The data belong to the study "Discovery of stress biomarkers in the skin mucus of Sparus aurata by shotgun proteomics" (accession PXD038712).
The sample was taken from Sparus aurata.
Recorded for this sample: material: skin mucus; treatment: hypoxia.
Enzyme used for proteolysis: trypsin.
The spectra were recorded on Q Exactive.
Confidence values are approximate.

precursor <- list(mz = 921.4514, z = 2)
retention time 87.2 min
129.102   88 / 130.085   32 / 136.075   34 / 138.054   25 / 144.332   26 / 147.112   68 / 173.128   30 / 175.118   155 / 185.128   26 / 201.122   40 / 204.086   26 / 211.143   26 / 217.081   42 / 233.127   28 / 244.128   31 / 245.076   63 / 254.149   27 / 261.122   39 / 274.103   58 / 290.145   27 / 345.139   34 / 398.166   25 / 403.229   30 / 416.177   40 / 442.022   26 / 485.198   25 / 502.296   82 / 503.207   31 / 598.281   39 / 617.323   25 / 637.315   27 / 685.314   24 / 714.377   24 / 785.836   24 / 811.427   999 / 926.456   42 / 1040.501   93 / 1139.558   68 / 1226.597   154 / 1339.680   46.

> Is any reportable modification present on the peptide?
Nope.

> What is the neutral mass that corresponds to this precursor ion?
In daltons, 1840.888, from (m/z − 1.00728) × 2.

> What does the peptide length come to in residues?
18 amino acid residues.

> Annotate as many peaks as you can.
mz,ion
173.128,internal-SL-CO
175.118,y1
201.122,internal-SL
244.128,b3
274.103,internal-TGD
290.145,y2
345.139,internal-ATGD
398.166,b5-H2O
403.229,y3
416.177,b5
485.198,b6-H2O
502.296,y4
503.207,b6
598.281,b7-H2O
617.323,y5
637.315,internal-PPDVLD
685.314,b8-H2O
714.377,y6
811.427,y7
926.456,y8
1040.501,y9
1139.558,y10
1226.597,y11
1339.680,y12

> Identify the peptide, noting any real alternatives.
AATGDSLSVNDPPDVLDR
Confidence: 99%

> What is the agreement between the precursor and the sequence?
The theoretical m/z is 921.4474, which gives an error of +4.3 ppm.

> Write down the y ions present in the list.
y1, y2, y3, y4, y5, y6, y7, y8, y9, y10, y11 and y12.

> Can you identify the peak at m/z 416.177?
You are looking at b5 at m/z 416.177, which corresponds to the first 5 residues (AATGD), charge 1+.